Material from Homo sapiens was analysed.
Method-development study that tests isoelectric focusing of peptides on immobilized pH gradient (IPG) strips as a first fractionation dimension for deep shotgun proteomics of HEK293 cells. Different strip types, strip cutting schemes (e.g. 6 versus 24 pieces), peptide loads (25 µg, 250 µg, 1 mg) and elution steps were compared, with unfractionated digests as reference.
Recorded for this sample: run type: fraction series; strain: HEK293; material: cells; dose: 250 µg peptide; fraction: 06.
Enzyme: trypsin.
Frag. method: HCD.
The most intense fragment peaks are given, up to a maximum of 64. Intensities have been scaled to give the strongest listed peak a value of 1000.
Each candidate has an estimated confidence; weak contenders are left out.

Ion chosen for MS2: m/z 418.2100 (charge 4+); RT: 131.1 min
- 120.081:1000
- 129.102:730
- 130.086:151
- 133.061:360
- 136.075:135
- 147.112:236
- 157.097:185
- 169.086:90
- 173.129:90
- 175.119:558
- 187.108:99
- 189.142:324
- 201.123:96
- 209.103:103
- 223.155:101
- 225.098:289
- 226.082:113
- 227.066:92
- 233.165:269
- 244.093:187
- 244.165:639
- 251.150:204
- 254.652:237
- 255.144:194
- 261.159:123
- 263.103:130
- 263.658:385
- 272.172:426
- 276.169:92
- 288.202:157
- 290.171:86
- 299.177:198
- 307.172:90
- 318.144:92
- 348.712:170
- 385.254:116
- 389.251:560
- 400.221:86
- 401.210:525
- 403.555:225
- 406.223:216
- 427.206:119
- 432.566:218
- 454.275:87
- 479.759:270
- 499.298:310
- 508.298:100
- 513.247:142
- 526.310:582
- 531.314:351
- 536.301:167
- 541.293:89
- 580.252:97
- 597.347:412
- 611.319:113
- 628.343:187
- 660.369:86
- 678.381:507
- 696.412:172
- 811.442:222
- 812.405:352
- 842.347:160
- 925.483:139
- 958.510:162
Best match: DQMSHLFN[+0.9840]VAHTLR
How sure: 90%
Calculated mass: 1668.8042 Da
Precursor mass error: +4.0 ppm
Organism: Homo sapiens
Assignments: imm F = 120.08 | y1 = 175.12 | int. AH = 209.10 | int. HL-CO = 223.16 | int. SH = 225.10 | b2-H2O = 226.08 | b2-NH3 = 227.07 | int. LF-CO = 233.17 | b2 = 244.09 | int. HL = 251.15 | y4-H2O^2+ = 254.65 | y4-NH3^2+ = 255.14 | int. LF = 261.16 | int. FN[+0.9840] = 263.10 | y4^2+ = 263.66 | y2 = 288.20 | y5-H2O^2+ = 290.17 | y5^2+ = 299.18 | y6^2+ = 348.71 | y3 = 389.25 | y10^3+ = 403.56 | y7^2+ = 406.22 | y11^3+ = 432.57 | y8^2+ = 479.76 | y4-H2O = 508.30 | int. HLFN[+0.9840] = 513.25 | y4 = 526.31 | y9^2+ = 536.30 | y5 = 597.35 | y6 = 696.41 | y7 = 811.44 | b7-NH3 = 842.35 | y8 = 958.51